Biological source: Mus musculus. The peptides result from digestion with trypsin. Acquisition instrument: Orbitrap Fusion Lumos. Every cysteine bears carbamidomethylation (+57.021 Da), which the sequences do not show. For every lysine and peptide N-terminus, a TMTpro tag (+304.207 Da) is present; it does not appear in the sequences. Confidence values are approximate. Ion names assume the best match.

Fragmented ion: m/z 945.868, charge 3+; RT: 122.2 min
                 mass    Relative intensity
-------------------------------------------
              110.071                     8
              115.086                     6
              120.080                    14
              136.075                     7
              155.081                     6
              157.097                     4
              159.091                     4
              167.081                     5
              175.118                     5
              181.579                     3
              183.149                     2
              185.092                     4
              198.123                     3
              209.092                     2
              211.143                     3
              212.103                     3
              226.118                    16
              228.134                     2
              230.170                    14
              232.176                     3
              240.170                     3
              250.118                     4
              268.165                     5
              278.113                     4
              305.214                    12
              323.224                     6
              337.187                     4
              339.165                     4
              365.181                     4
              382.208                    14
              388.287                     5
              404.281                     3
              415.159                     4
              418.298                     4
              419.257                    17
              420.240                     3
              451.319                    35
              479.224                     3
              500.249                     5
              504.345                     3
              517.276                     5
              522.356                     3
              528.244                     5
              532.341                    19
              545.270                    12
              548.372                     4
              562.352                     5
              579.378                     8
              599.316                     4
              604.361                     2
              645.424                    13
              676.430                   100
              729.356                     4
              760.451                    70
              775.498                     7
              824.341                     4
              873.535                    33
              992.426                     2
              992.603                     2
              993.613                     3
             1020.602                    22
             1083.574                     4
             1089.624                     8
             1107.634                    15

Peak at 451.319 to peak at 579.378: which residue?
The gap comes to 128.059. The residue that fits is glutamine (Q), residue mass 128.059.

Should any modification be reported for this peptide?
Nope.

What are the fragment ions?
451.319: y1 +K; 579.378: y2 +Q; 676.430: y3 +P; 775.498: y4 +V; 419.257: b1 +N; 532.341: b2 +L; 645.424: b3 +L; 760.451: b4 +D; 873.535: b5 +L; 1020.602: b6 +F; 1107.634: b7 +S; 562.352: y2-NH3; 1089.624: b7-H2O; 504.345: a2; 992.603: a6; 155.081: internal PG; 157.097: internal SP-CO; 167.081: internal SP-H2O; 185.092: internal SP; 198.123: internal PQ-CO; 226.118: internal PQ; 228.134: internal LN; 250.118: internal NY-CO; 268.165: internal PGL; 278.113: internal NY; 339.165: internal PSPG; 382.208: internal PGLN; 545.270: internal PGLNY; 120.080: Imm-F; 136.075: Imm-Y; 305.214: cleaved tag; 993.613: a6 iso1

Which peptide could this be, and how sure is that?
NLLDLFSPQPSPGLNYVPQK, almost certain, 99%

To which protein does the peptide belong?
ADP-ribosylation factor-binding protein GGA2 (Gga2, Q6P5E6), residues 408 to 427.

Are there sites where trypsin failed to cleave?
Count: 0.